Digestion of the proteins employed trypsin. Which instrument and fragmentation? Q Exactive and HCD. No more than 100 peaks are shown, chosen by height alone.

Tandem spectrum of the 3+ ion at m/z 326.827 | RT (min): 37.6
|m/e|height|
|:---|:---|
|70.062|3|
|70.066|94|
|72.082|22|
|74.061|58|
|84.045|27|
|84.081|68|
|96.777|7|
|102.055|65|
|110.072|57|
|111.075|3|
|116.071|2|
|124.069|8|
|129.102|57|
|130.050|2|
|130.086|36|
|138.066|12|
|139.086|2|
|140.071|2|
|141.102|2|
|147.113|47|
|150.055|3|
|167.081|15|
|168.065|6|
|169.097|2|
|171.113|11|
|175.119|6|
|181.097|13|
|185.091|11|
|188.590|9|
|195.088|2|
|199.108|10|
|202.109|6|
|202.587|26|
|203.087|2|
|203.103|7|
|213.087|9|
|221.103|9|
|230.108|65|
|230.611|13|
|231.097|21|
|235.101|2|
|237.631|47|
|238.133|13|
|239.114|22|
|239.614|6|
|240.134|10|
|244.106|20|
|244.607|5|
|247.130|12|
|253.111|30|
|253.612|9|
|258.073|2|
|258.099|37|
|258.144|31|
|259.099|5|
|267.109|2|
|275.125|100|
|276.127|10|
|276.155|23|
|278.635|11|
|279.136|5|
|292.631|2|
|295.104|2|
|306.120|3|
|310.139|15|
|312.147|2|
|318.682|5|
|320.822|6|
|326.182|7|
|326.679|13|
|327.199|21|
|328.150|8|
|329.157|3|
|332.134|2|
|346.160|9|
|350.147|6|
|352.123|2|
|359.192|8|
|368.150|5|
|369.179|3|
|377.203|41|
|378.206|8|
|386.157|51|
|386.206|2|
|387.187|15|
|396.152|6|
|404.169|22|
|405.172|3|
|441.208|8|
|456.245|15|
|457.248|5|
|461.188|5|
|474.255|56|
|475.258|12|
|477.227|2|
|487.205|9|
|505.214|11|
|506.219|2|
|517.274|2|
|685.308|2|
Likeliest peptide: HHETPTEK (firm)
PTMs: none
Elemental formula: C41H63N13O15
Bond coverage: 6 of 7
Precursor neutral mass: 977.459 Da
Peaks accounted for: 275.125 -> b2, 70.066 -> imm. P, 84.081 -> imm. K-NH3, 102.055 -> imm. E, 74.061 -> y1²⁺, 129.102 -> y1-H2O, 110.072 -> imm. H, 474.255 -> y4, 386.157 -> b3-H2O, 147.113 -> y1, 237.631 -> y4²⁺, 377.203 -> y3, 130.086 -> y1-NH3, 258.144 -> y2-H2O, 253.111 -> b4²⁺, 84.045 -> imm. E-H2O, 202.587 -> b3²⁺, 276.155 -> y2, 404.169 -> b3, 239.114 -> HE-CO internal, 231.097 -> ET internal, 244.106 -> b4-H2O²⁺, 310.139 -> ETP-H2O internal, 456.245 -> y4-H2O, 238.133 -> y4²⁺ isotope, 181.097 -> TP-H2O internal, 138.066 -> b2²⁺, 247.130 -> a2, 475.258 -> y4 isotope, 171.113 -> TP-CO internal, 505.214 -> b4, 199.108 -> TP internal, 276.127 -> b2 isotope, 213.087 -> ET-H2O internal, 487.205 -> b4-H2O, 253.612 -> b4²⁺ isotope, 328.150 -> ETP internal, 378.206 -> y3 isotope, 359.192 -> y3-H2O, 203.103 -> ET-CO internal, 320.822 -> precursor-H2O³⁺, 244.607 -> b4-H2O²⁺ isotope, 457.248 -> y4-H2O isotope, 405.172 -> b3 isotope, 111.075 -> imm. H isotope, 329.157 -> ETP internal isotope, 292.631 -> b5-H2O²⁺, 506.219 -> b4 isotope, 203.087 -> b3²⁺ isotope, 267.109 -> HE internal, 685.308 -> b6-H2O